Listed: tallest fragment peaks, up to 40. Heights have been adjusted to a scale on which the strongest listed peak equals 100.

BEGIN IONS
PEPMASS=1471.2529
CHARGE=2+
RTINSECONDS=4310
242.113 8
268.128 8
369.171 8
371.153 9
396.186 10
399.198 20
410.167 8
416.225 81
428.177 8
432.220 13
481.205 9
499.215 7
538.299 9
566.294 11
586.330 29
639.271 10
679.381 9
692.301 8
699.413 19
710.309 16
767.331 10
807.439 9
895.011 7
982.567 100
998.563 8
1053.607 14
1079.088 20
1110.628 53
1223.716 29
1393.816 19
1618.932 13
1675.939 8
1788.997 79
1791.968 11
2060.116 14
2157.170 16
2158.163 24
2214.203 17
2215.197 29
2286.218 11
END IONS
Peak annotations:
* 416.225 = y_4
* 586.330 = y_6
* 699.413 = y_7
* 982.567 = y_10
* 1053.607 = y_11
* 1110.628 = y_12
* 1223.716 = y_13
* 1393.816 = y_15
* 1618.932 = y_17
* 1675.939 = y_18
* 1788.997 = y_19
* 895.011 = y_19++
* 2060.116 = y_22
* 2157.170 = y_23
* 1079.088 = y_23++
* 2214.203 = y_24
* 242.113 = b_3
* 428.177 = b_5
* 499.215 = b_6
* 399.198 = y_4-NH3
* 410.167 = b_5-H2O
* 481.205 = b_6-H2O
* 639.271 = b_8-H2O
* 710.309 = b_9-H2O
* 767.331 = b_10-H2O
* 268.128 = GPP(ox) internal
* 371.153 = PSGE internal
* 396.186 = P(ox)GPQ internal
* 566.294 = P(ox)GPQGL internal
* 2158.163 = y_23 13C
* 2215.197 = y_24 13C
Suggested sequence: GPSGEAGTAGPP(ox)GTP(ox)GPQGLLGAP(ox)GILGLPGSR
Chance of being right: 70%
Alternatives: something else (30%)

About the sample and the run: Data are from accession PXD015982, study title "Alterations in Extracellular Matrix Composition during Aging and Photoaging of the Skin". Taxonomy: Homo sapiens. Conditions of this sample: material: skin, forearm (sun-exposed); extract: insoluble ECM fraction (CNBr digest). The peptides result from digestion with trypsin. The mass spectrometer used for acquisition was LTQ Orbitrap Velos.